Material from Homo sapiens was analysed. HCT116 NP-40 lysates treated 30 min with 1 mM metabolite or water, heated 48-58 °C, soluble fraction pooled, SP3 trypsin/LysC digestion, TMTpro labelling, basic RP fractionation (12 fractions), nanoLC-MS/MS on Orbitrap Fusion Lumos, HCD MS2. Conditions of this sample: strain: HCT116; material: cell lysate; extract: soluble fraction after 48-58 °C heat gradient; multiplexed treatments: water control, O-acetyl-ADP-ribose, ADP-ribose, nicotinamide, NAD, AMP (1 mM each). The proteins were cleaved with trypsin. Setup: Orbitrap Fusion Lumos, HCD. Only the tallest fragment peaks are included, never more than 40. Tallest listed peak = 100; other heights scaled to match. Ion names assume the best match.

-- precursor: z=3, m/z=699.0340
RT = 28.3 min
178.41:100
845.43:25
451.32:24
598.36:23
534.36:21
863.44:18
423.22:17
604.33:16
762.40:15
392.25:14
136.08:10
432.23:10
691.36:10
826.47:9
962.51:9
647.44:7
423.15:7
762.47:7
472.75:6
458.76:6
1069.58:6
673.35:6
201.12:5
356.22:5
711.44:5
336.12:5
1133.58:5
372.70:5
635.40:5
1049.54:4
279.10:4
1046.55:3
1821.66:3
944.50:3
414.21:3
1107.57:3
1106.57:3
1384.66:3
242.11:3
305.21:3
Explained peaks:
  451.32 y1 +K[+304.2071]
  598.36 y2 +M[+15.9949]
  711.44 y3 +I
  356.22 y3(2+)
  826.47 y4 +D
  1046.55 y6 +GY
  1133.58 y7 +S
  392.25 b1 +[+304.2071]-S
  604.33 b3 +PD
  691.36 b4 +S
  762.40 b5 +A
  863.44 b6 +T
  962.51 b7 +V
  1049.54 b8 +S
  1106.57 b9 +G
  1384.66 b11 +YD
  534.36 y2-64
  647.44 y3-64
  762.47 y4-64
  1069.58 y7-64
  673.35 b4-18
  845.43 b6-18
  944.50 b7-18
  201.12 internal-TV
  279.10 internal-YD
  336.12 internal-GYD
  423.15 internal-SGYD
  136.08 Imm-Y
  305.21 whole tag
  1107.57 b9 isotope
Peptide candidates:
1) [+304.2071]-SPDSATVSGYDIM[+15.9949]K[+304.2071] - very high, 99%
Calculated monoisotopic mass: 2094.0800 Da
Precursor mass error: +0.1 ppm
Share of listed intensity explained: 64%
Bond coverage: 12 of 13
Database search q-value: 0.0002
From protein: Myosin phosphatase Rho-interacting protein (MPRIP, Q6WCQ1)
Precursor neutral mass: 2094.080 Da